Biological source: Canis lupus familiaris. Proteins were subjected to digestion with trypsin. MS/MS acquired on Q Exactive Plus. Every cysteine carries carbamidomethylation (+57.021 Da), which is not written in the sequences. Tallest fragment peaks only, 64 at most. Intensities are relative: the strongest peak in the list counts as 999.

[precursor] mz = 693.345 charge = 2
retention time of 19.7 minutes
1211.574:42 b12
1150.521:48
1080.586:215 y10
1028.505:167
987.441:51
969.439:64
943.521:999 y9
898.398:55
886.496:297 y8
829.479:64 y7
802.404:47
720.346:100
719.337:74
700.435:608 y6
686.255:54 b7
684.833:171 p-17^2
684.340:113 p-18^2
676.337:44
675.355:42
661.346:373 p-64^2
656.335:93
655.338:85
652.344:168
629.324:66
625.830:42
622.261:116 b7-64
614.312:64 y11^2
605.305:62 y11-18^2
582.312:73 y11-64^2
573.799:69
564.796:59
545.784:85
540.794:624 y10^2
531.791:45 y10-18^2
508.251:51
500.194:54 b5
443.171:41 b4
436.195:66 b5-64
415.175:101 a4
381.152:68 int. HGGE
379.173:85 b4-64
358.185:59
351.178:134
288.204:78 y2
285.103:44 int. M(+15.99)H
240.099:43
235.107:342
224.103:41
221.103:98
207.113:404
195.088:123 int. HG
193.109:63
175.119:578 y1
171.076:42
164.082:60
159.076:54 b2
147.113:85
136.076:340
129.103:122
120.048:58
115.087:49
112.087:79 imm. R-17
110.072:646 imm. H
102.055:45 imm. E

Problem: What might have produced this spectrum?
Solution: {"ASM(+15.99)HGGEPTTIIR": "high"}

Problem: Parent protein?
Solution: Nidogen 1 (A0A8C0PV30), residues 1020 to 1032 (other genes whose proteins hold it: 5).

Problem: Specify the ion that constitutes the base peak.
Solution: m/z 943.521: y9, the last 9 residues (GGEPTTIIR), charge 1+.

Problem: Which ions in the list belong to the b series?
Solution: b2, b4, b5, b7 and b12.